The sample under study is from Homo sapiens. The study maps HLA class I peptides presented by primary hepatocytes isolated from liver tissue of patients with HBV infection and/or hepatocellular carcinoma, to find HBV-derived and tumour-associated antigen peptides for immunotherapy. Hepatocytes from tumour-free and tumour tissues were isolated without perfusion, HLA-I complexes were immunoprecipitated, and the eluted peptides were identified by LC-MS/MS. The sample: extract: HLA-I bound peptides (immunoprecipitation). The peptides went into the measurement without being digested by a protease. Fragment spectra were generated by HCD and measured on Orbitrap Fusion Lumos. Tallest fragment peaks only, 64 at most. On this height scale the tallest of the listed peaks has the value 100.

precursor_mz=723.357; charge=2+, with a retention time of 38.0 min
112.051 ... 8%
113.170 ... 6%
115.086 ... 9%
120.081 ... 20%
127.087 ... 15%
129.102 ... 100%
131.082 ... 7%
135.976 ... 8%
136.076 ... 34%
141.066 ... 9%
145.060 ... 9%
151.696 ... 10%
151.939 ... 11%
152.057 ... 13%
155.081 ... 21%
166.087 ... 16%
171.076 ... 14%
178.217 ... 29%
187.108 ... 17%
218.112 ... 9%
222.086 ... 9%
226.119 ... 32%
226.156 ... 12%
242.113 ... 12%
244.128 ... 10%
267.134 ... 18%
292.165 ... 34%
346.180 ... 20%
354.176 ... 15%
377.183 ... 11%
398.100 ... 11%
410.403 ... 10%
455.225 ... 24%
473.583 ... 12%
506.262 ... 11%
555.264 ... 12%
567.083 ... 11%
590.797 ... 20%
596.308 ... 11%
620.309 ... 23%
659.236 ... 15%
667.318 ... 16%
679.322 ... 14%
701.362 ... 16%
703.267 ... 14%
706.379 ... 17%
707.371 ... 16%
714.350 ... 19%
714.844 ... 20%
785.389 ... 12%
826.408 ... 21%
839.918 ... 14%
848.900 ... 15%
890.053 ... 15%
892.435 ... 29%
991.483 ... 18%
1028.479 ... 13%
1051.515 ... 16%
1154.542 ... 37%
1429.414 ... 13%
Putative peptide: YKYKDQPQQTF
Confidence in the match: 0.99
Not ruled out: -
Mods: none
Monoisotopic mass: 1444.6987 Da
Share of listed intensity explained: 32%
Bond coverage: 6 of 10
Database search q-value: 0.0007
Taxon: Homo sapiens
Order taken from the database: Y1-K2, K4-Q6, P7-Q8
Matched peaks: 1154.54 -> y9, 292.17 -> b2, 136.08 -> Y immonium, 455.23 -> b3, 620.31 -> y5, 826.41 -> b6, 120.08 -> F immonium, 714.84 -> p-17^2, 714.35 -> p-18^2, 991.48 -> y8, 267.13 -> y2, 1051.52 -> b8, 166.09 -> y1, 354.18 -> internal-QPQ, 377.18 -> y3-18